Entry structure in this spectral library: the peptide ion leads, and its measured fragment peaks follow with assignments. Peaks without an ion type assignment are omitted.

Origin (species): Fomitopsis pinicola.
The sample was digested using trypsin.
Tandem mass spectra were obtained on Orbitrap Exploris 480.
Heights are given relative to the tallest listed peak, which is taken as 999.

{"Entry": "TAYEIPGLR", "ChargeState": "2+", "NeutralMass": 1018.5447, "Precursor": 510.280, "peaks": {"136.076": [912, "Y immonium"], "145.097": [806, "a2"], "155.082": [47, "b2-H2O"], "173.091": [339, "b2"], "175.119": [173, "y1"], "221.643": [51, "y4²⁺"], "265.119": [179, "internal-YE-CO"], "293.114": [419, "internal-YE"], "336.156": [119, "b3"], "425.253": [194, "y4-NH3"], "442.277": [999, "y4"], "465.201": [53, "b4"], "555.361": [521, "y5"], "684.402": [501, "y6"], "847.468": [797, "y7"], "918.502": [97, "y8"]}}
ID confidence: confident, 99%